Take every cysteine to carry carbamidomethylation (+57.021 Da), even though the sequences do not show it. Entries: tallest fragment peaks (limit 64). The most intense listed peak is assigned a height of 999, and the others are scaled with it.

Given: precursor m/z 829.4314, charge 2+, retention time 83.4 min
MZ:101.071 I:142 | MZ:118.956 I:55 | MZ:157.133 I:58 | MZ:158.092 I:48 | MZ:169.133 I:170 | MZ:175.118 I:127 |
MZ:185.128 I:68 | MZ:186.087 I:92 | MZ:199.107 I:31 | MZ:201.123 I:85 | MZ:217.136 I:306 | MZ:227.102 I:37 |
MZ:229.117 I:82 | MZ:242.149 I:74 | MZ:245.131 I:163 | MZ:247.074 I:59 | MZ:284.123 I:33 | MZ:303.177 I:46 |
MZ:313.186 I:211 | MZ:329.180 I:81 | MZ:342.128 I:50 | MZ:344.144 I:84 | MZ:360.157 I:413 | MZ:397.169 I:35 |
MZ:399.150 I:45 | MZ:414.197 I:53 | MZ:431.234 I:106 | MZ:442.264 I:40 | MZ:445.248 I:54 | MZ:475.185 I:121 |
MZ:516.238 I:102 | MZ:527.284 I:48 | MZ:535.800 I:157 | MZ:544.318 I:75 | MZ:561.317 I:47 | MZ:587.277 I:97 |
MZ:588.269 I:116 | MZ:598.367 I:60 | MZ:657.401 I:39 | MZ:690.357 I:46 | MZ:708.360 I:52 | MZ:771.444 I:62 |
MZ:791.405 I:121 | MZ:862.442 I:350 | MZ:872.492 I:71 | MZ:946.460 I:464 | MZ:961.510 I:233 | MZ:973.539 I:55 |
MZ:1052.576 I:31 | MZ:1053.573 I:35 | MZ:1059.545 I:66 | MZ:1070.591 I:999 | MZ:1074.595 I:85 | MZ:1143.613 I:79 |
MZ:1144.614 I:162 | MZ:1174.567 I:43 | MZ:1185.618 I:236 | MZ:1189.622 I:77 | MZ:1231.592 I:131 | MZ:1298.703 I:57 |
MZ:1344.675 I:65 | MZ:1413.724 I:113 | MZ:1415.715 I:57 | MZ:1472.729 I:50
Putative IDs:
1. LMDLDPTTNLLQQR (confidence 0.99)
PTMs: none
Precursor error: -1.4 ppm
Backbone bonds with an ion: 12 of 13
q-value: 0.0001
Neutral mass: 1656.848 Da
Residues the ladder does not order: L1-M2
Assignments:
ion	m/z
y9	1070.591
b3	360.157
a2	217.136
y10	1185.618
b2	245.131
y9^2	535.800
imm Q	101.071
y1	175.118
internal MDLD	475.185
b5	588.269
y12	1413.724
y3	431.234
internal DL-28	201.123
internal DLD	344.144
internal DL	229.117
internal TNL	329.180
y4	544.318
internal LQ	242.149
y7	872.492
y6	771.444
internal MD	247.074
y11	1298.703
y8	973.539
internal PTTN	414.197
internal PTTNL	527.284
y1-17	158.092
y2	303.177
internal TNLL	442.264
y5	657.401
y9-17	1053.573
y9-18	1052.576
internal PT	199.107
Probably co-isolated: NAGPEDLVATEAMLAR (2+, m/z 829.41): b2 186.087, y5 561.317, y6 690.357, y7 791.405, y8 862.442, y9 961.510, y10 1074.595, y11 1189.622, y13 1415.715, y14 1472.729

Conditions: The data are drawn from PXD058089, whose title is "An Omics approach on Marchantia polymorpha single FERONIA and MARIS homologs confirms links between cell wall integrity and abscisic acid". Source species: Marchantia polymorpha. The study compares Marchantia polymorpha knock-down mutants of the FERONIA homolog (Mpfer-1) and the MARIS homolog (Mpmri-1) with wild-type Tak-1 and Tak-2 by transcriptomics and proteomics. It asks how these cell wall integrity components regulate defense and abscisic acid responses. Conditions of this sample: run type: fraction series; material: thallus with rhizoids; pooled conditions: Tak-1, Tak-2, Mpfer-1, Mpmri-1; extract: strong cation exchange fractionation; fraction: SCX fraction 5. Digest: trypsin. Mass spectrometer Q Exactive Plus, fragmentation HCD.